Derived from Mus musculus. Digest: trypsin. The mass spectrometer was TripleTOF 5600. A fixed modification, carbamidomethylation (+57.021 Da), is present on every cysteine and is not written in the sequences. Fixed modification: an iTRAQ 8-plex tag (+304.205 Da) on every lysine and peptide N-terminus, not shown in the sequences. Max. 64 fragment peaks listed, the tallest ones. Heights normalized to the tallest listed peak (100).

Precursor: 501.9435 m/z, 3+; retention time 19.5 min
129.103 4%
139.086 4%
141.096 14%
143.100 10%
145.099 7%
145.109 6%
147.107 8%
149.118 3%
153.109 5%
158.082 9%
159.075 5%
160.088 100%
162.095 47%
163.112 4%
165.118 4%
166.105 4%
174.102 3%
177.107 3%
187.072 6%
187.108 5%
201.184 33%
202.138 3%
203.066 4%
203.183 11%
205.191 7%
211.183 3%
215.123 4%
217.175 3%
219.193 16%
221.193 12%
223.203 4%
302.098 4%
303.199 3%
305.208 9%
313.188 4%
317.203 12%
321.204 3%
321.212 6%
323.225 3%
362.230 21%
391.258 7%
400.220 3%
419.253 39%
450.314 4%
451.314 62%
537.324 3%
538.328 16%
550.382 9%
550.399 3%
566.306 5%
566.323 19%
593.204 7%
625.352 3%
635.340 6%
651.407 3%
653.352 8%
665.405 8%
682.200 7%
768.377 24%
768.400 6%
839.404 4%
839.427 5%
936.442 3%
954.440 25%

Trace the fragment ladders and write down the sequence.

Since the precursor at m/z 501.9435 has charge 3+, its neutral mass is 1502.809 Da.

Reading the y ions from the C-terminus, with water plus a proton (19.018) as the start:
y1 451.314: +432.296 = K(+304.21)
y2 550.382: +99.068 = V
y3 665.405: +115.023 = D
MH+ exceeds the last y ion by 838.41, corresponding to residues left unassigned

b series, N-terminal end first, starting from the mass of a proton (1.007):
b1 362.230: +361.223 = G with the terminal +304.21
b2 419.253: +57.023 = G
b3 566.323: +147.070 = F
b4 653.352: +87.029 = S
b5 768.377: +115.025 = D
b(n) 954.440: +186.063 = a mass that would fit W, or A + D, or E + G
From: last b ion; to: whole peptide (MH+ - H2O); difference: 531.37 = a mass that would fit K(+304.21) + V

Joining the ladders at b 768.377 and y 665.405: 71.04 = A

It matches GGFSDADVK, which is 1502.819 Da by calculation.

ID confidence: 99%
Marked peaks: 302.098: internal DAD, 305.208: cleaved tag, 362.230: b1, 391.258: a2, 419.253: b2, 451.314: y1, 538.328: a3, 550.382: y2, 566.323: b3, 625.352: a4, 635.340: b4-H2O, 653.352: b4, 665.405: y3, 768.377: b5, 954.440: b7